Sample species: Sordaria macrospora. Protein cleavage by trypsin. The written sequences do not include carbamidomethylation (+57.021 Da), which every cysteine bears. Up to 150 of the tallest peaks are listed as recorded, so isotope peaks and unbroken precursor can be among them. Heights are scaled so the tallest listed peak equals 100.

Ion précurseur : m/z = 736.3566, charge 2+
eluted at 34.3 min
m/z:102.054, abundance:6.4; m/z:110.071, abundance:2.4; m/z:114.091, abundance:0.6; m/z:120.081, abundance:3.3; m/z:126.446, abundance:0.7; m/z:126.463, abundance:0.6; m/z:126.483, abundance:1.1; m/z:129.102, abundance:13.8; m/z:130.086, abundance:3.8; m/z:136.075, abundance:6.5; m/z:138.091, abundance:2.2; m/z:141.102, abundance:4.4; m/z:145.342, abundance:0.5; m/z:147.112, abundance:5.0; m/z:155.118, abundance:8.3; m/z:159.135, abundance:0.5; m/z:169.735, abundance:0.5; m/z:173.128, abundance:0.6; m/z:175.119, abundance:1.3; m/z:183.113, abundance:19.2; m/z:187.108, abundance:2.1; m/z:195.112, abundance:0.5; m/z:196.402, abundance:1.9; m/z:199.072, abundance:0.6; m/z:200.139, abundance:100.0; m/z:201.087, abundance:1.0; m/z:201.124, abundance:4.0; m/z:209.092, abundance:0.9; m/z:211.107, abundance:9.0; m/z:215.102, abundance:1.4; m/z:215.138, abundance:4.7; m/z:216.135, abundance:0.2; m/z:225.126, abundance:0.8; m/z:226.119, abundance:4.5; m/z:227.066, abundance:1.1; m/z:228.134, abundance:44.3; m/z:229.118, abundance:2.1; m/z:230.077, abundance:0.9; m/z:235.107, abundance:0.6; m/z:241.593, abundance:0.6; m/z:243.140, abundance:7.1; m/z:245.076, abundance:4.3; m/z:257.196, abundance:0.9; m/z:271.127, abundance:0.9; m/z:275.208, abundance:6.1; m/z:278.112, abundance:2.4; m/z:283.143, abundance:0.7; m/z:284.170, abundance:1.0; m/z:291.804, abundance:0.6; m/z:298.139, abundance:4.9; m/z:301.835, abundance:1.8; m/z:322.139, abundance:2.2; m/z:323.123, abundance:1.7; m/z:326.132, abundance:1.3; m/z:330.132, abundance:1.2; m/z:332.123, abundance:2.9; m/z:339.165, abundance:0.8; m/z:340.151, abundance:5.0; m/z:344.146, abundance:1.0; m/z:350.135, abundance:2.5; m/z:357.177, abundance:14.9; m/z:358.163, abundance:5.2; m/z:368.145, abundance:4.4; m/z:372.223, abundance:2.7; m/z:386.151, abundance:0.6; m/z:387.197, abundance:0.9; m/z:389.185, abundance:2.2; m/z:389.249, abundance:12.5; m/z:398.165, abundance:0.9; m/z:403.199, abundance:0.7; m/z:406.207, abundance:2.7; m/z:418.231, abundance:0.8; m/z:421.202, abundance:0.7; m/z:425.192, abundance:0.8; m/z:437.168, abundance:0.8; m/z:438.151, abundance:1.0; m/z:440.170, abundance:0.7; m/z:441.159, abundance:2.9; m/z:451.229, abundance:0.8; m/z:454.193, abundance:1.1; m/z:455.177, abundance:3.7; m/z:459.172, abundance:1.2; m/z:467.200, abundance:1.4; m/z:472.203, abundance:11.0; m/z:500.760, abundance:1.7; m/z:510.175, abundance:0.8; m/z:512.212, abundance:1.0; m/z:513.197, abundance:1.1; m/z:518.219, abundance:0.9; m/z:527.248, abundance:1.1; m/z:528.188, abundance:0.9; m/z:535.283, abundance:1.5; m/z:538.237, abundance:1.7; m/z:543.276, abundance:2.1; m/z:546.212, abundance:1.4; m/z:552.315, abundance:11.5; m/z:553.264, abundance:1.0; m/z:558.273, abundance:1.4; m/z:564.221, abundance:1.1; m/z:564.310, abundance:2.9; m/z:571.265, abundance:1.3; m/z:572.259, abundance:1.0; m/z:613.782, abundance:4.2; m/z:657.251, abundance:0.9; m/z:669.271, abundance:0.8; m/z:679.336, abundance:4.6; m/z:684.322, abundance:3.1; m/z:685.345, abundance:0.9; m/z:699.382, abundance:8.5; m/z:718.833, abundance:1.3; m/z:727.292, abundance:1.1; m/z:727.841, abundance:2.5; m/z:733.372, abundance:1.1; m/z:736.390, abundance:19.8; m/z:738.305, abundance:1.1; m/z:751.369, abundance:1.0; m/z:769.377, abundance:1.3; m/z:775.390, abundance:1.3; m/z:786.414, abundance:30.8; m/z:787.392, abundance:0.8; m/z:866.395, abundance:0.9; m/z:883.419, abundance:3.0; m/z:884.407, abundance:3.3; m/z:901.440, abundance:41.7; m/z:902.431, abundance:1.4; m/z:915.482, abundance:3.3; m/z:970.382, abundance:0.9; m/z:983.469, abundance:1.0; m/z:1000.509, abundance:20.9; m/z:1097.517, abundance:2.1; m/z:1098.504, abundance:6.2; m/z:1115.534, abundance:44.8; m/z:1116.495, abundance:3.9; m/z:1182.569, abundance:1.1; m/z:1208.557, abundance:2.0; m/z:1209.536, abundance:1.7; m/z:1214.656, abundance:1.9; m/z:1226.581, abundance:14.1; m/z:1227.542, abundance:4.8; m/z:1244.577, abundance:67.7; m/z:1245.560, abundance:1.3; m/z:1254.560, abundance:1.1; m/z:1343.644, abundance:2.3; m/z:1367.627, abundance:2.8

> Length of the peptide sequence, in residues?
12 residues.

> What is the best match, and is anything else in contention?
{"NLEDVDSFYNKK": 0.99}

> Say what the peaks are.
m/z 102.05: imm. E
m/z 120.08: imm. F
m/z 129.10: y1-H2O
m/z 130.09: y1-NH3
m/z 136.08: imm. Y
m/z 147.11: y1
m/z 187.11: int. DV-CO
m/z 200.14: a2
m/z 211.11: b2-NH3
m/z 215.10: int. DV
m/z 227.07: int. ED-H2O
m/z 228.13: b2
m/z 235.11: int. SF
m/z 245.08: int. ED
m/z 257.20: y2-H2O
m/z 275.21: y2
m/z 278.11: int. YN
m/z 326.13: int. EDV-H2O
m/z 330.13: int. DVD
m/z 332.12: int. DSF-H2O
m/z 339.17: b3-H2O
m/z 340.15: b3-NH3
m/z 344.15: int. EDV
m/z 350.14: int. DSF
m/z 357.18: b3
m/z 358.16: int. LED
m/z 372.22: y3-NH3
m/z 389.25: y3
m/z 406.21: int. YNK
m/z 451.23: y7(2+)
m/z 454.19: b4-H2O
m/z 455.18: b4-NH3
m/z 459.17: int. EDVD
m/z 472.20: b4
m/z 500.76: y8(2+)
m/z 512.21: int. SFYN
m/z 513.20: int. DSFY
m/z 535.28: y4-NH3
m/z 552.32: y4
m/z 553.26: b5-H2O
m/z 558.27: y9(2+)
m/z 613.78: y10-H2O(2+)
m/z 669.27: b6-NH3
m/z 679.34: y11(2+)
m/z 699.38: y5
m/z 727.84: parent-NH3(2+)
m/z 786.41: y6
m/z 884.41: y7-NH3
m/z 901.44: y7
m/z 1000.51: y8
m/z 1097.52: y9-H2O
m/z 1098.50: y9-NH3
m/z 1115.53: y9
m/z 1227.54: y10-NH3
m/z 1244.58: y10

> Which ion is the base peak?
The m/z 200.139 peak is a2, meaning the first 2 residues (NL), charge 1+, minus CO.

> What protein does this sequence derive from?
Glycerophosphodiester phosphodiesterase GDE1 (SMACR_02434, A0A8S8ZNP5), residues 54 to 65; number of other genes with the same peptide: 1.

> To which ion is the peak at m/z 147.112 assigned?
Peak m/z 147.112 -> y1: the last residue (K), charge 1+.